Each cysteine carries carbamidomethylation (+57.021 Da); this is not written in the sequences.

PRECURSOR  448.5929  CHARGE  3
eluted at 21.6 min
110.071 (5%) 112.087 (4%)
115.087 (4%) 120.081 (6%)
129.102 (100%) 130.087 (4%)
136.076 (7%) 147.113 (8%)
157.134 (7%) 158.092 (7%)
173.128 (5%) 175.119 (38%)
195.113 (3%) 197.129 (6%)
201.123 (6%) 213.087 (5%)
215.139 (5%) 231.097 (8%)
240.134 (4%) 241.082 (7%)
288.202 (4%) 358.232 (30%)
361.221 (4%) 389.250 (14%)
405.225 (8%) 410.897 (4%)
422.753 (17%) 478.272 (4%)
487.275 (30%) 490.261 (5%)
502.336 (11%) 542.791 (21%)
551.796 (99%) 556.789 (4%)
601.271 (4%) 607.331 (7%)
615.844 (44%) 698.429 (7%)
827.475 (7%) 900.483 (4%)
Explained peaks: y1+ 175.119 | y2+ 288.202 | y3+ 389.250 | y4+ 502.336 | y6++ 358.232 | y7++ 422.753 | y8++ 487.275 | y9++ 551.796 | y10++ 615.844 | y10+++ 410.897 | y1-NH3+ 158.092 | y6-NH3+ 698.429 | y7-NH3+ 827.475 | y9-H2O++ 542.791 | y10-NH3++ 607.331 | internal IT-H2O 197.129 | internal IT 215.139 | Imm-R-NH3 112.087
Best candidate: LKEEEGRITIR
Conf.: 0.99
Other candidates: n/a
Monoisotopic mass: 1342.7569 Da; Mass error: +0.0 ppm; Intensity explained: 63%; Backbone bonds with an ion: 9 of 10; Neutral mass: 1342.757 Da

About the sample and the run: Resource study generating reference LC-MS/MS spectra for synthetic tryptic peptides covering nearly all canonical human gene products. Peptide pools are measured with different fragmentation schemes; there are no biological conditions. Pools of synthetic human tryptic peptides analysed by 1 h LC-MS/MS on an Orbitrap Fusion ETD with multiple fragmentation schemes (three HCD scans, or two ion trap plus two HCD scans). Conditions of this sample: run type: standard. Ions fragmented via HCD. No biological sample was used; the peptides were synthesised.